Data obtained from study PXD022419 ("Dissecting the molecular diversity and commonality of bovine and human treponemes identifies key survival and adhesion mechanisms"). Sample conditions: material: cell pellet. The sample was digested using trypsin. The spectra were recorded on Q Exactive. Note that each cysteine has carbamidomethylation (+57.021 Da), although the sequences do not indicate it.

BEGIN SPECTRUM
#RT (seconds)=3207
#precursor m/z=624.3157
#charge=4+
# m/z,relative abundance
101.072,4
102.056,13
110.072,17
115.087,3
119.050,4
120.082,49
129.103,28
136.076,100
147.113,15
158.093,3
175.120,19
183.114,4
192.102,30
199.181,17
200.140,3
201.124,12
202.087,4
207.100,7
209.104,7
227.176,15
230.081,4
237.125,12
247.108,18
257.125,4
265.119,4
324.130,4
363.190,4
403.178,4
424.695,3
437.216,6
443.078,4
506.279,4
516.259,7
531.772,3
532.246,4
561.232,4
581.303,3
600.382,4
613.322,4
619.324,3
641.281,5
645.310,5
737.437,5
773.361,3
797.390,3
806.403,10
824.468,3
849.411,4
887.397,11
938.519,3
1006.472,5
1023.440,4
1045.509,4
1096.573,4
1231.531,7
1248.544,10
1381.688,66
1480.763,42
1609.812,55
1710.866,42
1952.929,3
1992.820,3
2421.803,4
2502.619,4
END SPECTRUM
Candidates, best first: {"HADISSSGLDDTAKAADLLTTTYK": "90%"}
Formula: C106H172N28O41; Monoisotopic mass: 2493.2235 Da; Intensity explained: 31%; Cleavages seen: 5 of 23; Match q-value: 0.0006
Fragment assignments: 110.072: Imm-H, 129.103: y1-18, 136.076: Imm-Y, 147.113: y1, 209.104: b2, 324.130: b3, 437.216: b4, 613.322: y5, 1609.812: y15-17
Further peaks fit a co-eluting peptide: YTEVGYVGRDVESMIR, charge 3, m/z 625.31; its peaks: 175.120: y1, 265.119: b2, 506.279: y4, 849.411: y7, 1381.688: y12, 1480.763: y13